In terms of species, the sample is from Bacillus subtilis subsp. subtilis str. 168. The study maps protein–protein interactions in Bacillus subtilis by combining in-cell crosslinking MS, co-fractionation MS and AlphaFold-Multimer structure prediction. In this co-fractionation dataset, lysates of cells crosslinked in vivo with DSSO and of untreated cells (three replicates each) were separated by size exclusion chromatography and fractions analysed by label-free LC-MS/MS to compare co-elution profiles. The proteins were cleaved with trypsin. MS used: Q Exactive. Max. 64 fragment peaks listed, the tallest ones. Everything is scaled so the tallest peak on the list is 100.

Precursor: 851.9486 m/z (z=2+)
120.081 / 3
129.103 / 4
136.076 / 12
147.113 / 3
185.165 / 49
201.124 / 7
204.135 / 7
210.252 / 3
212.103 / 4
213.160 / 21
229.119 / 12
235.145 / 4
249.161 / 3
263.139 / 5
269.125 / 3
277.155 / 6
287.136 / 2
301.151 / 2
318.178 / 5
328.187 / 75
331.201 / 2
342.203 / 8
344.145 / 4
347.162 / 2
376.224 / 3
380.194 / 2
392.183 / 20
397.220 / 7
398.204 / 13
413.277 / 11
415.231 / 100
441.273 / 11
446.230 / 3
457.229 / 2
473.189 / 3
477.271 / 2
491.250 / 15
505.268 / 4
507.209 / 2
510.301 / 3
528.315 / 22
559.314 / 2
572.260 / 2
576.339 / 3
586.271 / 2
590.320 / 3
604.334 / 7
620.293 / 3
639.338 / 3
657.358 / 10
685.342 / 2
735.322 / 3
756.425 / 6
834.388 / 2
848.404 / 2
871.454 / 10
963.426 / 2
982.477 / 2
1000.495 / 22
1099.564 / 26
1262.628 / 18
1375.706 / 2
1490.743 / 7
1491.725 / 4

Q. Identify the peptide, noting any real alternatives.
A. VIDLYVEDVELPNGK, 99%

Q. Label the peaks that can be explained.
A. y1-H2O (129.103), immonium Y (136.076), y1 (147.113), a2 (185.165), internal ID-CO (201.124), y2 (204.135), internal PN (212.103), b2 (213.160), internal ID (229.119), internal YV-CO (235.145), internal LY-CO (249.161), internal YV (263.139), internal PNG (269.125), internal LY (277.155), y3-NH3 (301.151), y3 (318.178), b3 (328.187), internal IDL (342.203), internal VED (344.145), internal LYV (376.224), internal DLY (392.183), y4-H2O (397.220), y4-NH3 (398.204), a4 (413.277), y4 (415.231), b4 (441.273), internal DVEL (457.229), internal EDVE (473.189), internal DLYV (491.250), internal IDLY (505.268), internal YVED (507.209), y5 (528.315), a5 (576.339), b5 (604.334), y6 (657.358), y7 (756.425), y8 (871.454), y9-H2O (982.477), y9 (1000.495), y10 (1099.564), y11 (1262.628), y12 (1375.706), y13 (1490.743)

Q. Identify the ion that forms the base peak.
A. It is y4 at m/z 415.231: the last 4 residues (PNGK), charge 1+.

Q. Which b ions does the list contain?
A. b2, b3, b4 and b5.

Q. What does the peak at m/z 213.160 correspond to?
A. The identity of the m/z 213.160 peak is b2: the first 2 residues (VI), charge 1+.

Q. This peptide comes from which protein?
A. ADP-ribose pyrophosphatase (nudF, P54570), residues 19 to 33.